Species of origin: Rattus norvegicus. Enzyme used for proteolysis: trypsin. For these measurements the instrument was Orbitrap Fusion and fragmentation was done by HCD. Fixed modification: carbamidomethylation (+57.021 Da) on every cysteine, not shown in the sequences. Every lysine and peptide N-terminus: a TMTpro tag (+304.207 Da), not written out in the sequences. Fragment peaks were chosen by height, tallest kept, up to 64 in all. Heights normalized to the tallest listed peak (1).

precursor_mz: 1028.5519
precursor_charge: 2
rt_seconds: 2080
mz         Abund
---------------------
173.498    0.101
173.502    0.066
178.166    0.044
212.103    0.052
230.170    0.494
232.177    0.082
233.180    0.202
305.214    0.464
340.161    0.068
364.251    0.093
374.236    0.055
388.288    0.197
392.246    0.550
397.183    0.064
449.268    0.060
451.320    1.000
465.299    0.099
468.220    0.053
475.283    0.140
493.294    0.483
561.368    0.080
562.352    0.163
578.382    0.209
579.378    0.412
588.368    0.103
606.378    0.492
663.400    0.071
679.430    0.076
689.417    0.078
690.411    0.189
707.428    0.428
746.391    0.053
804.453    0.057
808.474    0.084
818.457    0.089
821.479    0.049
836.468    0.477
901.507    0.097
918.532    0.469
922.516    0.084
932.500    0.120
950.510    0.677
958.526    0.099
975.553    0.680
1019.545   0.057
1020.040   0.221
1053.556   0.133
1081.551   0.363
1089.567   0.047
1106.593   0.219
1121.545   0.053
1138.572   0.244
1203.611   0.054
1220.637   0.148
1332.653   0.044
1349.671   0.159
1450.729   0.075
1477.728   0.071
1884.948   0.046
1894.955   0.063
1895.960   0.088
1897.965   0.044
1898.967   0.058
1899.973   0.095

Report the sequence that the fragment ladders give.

A neutral mass of 2055.089 Da follows from the precursor at m/z 1028.5519 with charge 2+.

y-ion series, C-terminus onward, starting at 19.018 (water plus a proton):
y1 451.320: +432.302 = K(+304.21)
y2 579.378: +128.058 = Q
y4 821.479: +242.101 = a gap (could be N + Q, in either order)
y5 918.532: +97.053 = P
y6 975.553: +57.021 = G
y7 1106.593: +131.040 = M
y8 1220.637: +114.044 = N
y10 1450.729: +230.092 = a gap (could be E + T, or M + V, in either order)
Last y -> MH+ (whole peptide): 605.37 = residues not identified by this step

With a proton (1.007) as the starting point, the b ladder from the N-terminus reads:
b1 392.246: +391.239 = S with the terminal +304.21
b2 493.294: +101.048 = T
b3 606.378: +113.084 = L/I
b4 707.428: +101.050 = T
b5 836.468: +129.040 = E
b6 950.510: +114.042 = N
b7 1081.551: +131.041 = M
b8 1138.572: +57.021 = G
b10 1349.671: +211.099 = a gap (could be N + P, in either order)
b11 1477.728: +128.057 = Q
MH+ - H2O - last b ion: 560.36 = a gap (could be K(+304.21) + Q, in either order)

Given the precursor mass, the b ion at 1349.671 and the y ion at 821.479 break bonds that are 114.05 apart: N

So the match is STLTENMGPNQQK, and its mass works out to 2055.092 Da. The ladders do not distinguish L from I.

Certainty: high, 99%
Matched peaks:
- 451.320: y1
- 975.553: y6
- 950.510: b6
- 392.246: b1
- 606.378: b3
- 493.294: b2
- 836.468: b5
- 918.532: y5
- 305.214: whole tag
- 707.428: b4
- 579.378: y2
- 1081.551: b7
- 1138.572: b8
- 1020.040: parent-NH3²⁺
- 1106.593: y7
- 578.382: a3
- 690.411: y3-NH3
- 562.352: y2-NH3
- 1349.671: b10
- 1220.637: y8
- 475.283: b2-H2O
- 1053.556: a7
- 932.500: b6-H2O
- 588.368: b3-H2O
- 958.526: y6-NH3
- 465.299: a2
- 901.507: y5-NH3
- 364.251: a1
- 818.457: b5-H2O
- 922.516: a6
- 808.474: a5
- 561.368: y2-H2O
- 689.417: b4-H2O
- 679.430: a4
- 1450.729: y10
- 1477.728: b11
- 340.161: internal PNQ
- 397.183: internal GPNQ
- 804.453: y4-NH3
- 1019.545: parent-H2O²⁺
- 1203.611: y8-NH3
- 468.220: internal PNQQ
- 1121.545: b8-NH3
- 212.103: internal PN
- 821.479: y4
- 1089.567: y7-NH3
- 1332.653: b10-NH3